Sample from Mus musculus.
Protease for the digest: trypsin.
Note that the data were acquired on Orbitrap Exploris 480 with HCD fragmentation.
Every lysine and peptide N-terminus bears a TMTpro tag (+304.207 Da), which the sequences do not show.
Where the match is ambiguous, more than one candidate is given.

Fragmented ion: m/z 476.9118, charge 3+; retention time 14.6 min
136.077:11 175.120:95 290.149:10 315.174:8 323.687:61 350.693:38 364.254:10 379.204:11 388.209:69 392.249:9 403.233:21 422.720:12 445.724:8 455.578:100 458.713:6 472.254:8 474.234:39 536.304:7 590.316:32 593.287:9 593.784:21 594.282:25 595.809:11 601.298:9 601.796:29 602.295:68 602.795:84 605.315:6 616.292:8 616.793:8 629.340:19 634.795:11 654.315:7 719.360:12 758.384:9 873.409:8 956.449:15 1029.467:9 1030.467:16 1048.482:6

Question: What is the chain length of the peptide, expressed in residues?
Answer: A total of 9 residues.

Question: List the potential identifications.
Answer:
1) SM(ox)DESRLDR: near certain, 99%

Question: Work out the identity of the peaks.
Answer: 175.120 y1 | 290.149 y2 | 315.174 y5-NH3^2 | 323.687 y5^2 | 364.254 a1 | 379.204 y6-H2O^2 | 388.209 y6^2 | 392.249 b1 | 403.233 y3 | 445.724 y7^2 | 455.578 precursor-CH4SO^3 | 472.254 internal SRLD | 590.316 b3-CH4SO | 629.340 y5-NH3 | 654.315 b3 | 719.360 b4-CH4SO | 758.384 y6-NH3 | 873.409 y7-NH3

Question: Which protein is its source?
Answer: Ras/Rap GTPase-activating protein SynGAP (Syngap1, F6SEU4), residues 1183 to 1191.